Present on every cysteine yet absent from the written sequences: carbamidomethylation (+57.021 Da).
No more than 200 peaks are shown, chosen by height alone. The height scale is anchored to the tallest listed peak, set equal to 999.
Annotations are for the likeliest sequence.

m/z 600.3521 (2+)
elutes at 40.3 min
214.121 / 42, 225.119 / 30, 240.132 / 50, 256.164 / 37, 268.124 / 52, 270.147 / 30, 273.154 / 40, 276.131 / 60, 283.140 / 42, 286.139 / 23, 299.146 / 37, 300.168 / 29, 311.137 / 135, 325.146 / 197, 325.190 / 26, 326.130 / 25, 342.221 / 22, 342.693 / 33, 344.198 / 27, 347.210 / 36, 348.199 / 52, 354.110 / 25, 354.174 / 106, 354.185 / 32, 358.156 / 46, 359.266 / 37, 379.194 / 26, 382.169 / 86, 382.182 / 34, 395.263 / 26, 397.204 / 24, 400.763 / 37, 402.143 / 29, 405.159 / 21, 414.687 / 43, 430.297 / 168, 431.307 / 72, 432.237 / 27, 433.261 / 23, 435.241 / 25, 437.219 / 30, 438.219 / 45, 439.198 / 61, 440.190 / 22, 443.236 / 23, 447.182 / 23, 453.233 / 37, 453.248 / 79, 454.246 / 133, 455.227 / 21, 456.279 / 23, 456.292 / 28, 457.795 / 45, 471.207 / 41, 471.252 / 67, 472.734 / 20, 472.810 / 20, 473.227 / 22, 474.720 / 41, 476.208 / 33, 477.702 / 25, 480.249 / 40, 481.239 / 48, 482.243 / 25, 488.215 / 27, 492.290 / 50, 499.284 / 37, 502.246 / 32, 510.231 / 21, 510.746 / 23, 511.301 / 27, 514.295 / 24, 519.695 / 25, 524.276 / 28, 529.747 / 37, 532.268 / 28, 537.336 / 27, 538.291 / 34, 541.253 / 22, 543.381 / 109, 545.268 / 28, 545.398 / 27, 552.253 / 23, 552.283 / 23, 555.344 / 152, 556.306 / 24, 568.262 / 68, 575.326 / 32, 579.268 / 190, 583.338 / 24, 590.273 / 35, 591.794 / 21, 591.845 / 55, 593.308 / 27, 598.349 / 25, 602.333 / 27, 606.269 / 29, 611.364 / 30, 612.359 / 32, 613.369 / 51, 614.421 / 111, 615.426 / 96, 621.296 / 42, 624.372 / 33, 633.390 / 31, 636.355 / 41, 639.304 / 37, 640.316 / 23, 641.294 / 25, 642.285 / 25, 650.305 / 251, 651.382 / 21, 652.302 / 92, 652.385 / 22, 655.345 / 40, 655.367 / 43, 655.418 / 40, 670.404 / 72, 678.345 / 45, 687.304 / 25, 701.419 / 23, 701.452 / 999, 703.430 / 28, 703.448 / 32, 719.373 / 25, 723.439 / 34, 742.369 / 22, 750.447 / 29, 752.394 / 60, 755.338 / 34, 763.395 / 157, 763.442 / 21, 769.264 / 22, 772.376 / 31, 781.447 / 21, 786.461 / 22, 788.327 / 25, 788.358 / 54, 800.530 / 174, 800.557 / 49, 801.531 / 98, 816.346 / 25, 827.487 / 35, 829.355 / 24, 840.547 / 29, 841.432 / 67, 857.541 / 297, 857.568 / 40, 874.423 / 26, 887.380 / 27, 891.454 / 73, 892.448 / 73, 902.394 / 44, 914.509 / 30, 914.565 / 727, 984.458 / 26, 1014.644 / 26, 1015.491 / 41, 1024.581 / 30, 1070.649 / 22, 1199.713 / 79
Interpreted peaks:
y3 +LVK	359.27
y4 +A	430.30
y5 +L	543.38
y6 +A	614.42
y7 +S	701.45
y8 +V	800.53
y8++	400.76
y9 +G	857.54
y10 +G	914.57
y10++	457.80
y12 +GV	1070.65
b3 +EGV	286.14
b10	841.43
y7-H2O++	342.22
b3-H2O	268.12
b4-H2O	325.15
b5-H2O	382.17
b6-H2O	481.24
b7-H2O	568.26
b8-H2O	639.30
b9-H2O	752.39
p-NH3++	591.85
internal ALA	256.16
b6-H2O iso1	482.24
y8 iso1	801.53
Proposed sequence: EGVGGVSALALVK
Conf.: near certain, 99%
Mods: none
Precursor error: -2.1 ppm
Matched intensity: 39%
Species: Caulobacter vibrioides
Observed mass: 1198.690 Da

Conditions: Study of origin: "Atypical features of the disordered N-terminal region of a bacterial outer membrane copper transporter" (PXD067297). The sample was sourced from Caulobacter vibrioides NA1000. The proteins were cleaved with trypsin. These spectra were measured on timsTOF Pro.